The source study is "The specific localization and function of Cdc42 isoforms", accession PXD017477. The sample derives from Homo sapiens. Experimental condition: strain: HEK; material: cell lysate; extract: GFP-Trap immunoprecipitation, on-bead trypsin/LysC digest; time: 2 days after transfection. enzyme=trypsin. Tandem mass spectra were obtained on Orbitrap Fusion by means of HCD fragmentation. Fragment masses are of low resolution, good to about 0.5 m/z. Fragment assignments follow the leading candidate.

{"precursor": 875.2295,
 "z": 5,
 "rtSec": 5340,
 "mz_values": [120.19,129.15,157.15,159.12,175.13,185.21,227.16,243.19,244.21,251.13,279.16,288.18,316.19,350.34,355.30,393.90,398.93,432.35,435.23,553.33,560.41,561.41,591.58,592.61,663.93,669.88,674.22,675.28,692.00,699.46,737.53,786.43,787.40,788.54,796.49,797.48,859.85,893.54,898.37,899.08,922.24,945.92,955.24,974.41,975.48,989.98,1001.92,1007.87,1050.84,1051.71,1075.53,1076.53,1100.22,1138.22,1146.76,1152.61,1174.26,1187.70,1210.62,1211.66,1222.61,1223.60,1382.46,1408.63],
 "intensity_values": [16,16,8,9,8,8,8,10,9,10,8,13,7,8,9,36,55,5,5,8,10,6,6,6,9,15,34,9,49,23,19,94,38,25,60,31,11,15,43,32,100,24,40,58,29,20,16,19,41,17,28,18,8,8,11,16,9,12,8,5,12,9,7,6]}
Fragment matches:
175.13	y1
432.35	y3
560.41	y4
786.43	y6
393.90	y6^2+
974.41	y8
1075.53	y9
1222.61	y10
1408.63	y12
1210.62	b10
893.54	b15^2+
859.85	b22^3+
1382.46	b24^2+
922.24	b24^3+
1007.87	b27^3+
1050.84	b28^3+
1152.61	b31^3+
157.15	y1-H2O
898.37	b23^3+ or y16^2+
955.24	b25^3+ or y25^3+
120.19	immonium F
159.12	immonium W
787.40	y6 isotope
975.48	y8 isotope
1076.53	y9 isotope
1211.66	b10 isotope
1223.60	y10 isotope
Ranked matches:
1) KEKERPEISLPSDFEHTIHVGFDAVTGEFTGMPEQWAR picked at isotope +1	85%
Molecular formula: C195H292N52O61S
Theoretical neutral mass: 4370.1066 Da
Source protein: Serine/threonine-protein kinase PAK 1 (PAK1, Q13153)
Residues: 68-105
Taxon: Homo sapiens
Precursor neutral mass: 4371.111 Da (M+1 peak)